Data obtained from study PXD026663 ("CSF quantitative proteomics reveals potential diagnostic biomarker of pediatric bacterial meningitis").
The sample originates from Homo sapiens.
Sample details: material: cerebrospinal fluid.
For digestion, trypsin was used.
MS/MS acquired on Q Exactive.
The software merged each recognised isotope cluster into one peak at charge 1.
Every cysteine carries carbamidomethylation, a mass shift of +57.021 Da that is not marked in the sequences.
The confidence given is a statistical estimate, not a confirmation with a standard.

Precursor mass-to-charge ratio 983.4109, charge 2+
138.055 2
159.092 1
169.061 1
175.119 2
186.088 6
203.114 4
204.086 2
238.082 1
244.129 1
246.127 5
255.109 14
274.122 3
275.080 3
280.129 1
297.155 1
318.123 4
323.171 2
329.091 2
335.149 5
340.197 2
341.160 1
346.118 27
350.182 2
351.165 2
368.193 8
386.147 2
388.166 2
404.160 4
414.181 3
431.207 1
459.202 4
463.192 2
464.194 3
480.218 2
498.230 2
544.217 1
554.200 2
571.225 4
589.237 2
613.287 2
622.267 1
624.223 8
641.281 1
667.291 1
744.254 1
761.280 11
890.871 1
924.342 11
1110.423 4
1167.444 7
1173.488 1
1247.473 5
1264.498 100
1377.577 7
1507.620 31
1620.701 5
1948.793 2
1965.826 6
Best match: unassigned